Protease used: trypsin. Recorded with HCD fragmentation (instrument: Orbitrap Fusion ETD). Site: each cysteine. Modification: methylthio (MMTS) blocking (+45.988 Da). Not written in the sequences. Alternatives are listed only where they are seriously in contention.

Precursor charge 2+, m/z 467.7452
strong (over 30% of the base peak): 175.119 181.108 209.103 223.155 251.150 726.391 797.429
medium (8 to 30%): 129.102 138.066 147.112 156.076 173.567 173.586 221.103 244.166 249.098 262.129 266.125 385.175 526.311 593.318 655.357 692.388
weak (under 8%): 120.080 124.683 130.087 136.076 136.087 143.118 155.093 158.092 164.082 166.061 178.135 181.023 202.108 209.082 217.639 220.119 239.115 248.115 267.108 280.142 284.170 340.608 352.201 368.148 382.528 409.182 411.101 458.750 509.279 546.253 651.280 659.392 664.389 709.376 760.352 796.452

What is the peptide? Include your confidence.
HAAEHTLR
P(correct): 0.99
Alternative assignments: none

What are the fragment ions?
158.092 [y1-NH3], 175.119 [y1], 181.108 [a2], 209.103 [b2], 221.103 [int HT-H2O], 239.115 [int HT], 249.098 [int EH-H2O], 262.129 [b3-H2O], 267.108 [int EH], 280.142 [b3], 352.201 [int HTL], 409.182 [b4], 458.750 [precursor-H2O²⁺], 509.279 [y4-NH3], 526.311 [y4], 655.357 [y5], 709.376 [y6-NH3], 726.391 [y6], 797.429 [y7]